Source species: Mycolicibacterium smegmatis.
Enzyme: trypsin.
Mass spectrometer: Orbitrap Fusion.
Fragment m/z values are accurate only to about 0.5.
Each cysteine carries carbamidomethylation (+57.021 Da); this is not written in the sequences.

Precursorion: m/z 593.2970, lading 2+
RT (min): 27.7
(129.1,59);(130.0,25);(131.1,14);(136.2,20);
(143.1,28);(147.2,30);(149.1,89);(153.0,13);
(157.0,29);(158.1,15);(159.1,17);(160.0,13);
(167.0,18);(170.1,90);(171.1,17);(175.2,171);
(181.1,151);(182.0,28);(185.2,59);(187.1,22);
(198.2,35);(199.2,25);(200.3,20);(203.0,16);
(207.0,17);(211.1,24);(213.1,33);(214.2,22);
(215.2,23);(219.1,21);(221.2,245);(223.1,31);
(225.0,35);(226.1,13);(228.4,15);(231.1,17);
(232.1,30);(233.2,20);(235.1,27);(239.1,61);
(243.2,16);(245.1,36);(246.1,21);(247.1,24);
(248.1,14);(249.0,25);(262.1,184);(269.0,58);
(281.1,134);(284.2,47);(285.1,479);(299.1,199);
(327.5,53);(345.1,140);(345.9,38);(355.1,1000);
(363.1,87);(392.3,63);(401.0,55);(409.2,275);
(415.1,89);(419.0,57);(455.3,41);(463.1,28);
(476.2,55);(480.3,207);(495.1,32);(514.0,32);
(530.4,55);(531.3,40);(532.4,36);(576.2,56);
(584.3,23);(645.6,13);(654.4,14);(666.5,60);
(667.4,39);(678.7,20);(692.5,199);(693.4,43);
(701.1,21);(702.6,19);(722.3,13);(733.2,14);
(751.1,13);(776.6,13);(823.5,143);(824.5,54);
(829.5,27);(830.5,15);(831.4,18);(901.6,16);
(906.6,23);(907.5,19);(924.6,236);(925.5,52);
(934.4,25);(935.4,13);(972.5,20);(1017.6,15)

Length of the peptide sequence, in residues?
It contains 10 residues.

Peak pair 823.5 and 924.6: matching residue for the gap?
Gap of 101.1 observed, consistent with residue mass 101.0 for threonine (T).

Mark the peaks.
y1: 175.2
y3: 409.2
y4: 480.3
y6: 692.5
y7: 823.5
y8: 924.6
b2: 262.1
b3: 363.1
y3-NH3: 392.3
b2-NH3: 245.1
b3-H2O: 345.1
b4-H2O: 476.2
b5-NH3: 576.2
y6 iso1: 693.4
y7 iso1: 824.5
y8 iso1: 925.5

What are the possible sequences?
NM(ox)TMVLAPHR
Confidence: 0.99
Other contenders: none close

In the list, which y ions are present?
y1, y3, y4, y6, y7 and y8.

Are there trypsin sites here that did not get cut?
None were missed.

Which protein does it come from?
Translation initiation factor IF-3 (infC, I7GC56), residues 249 to 258.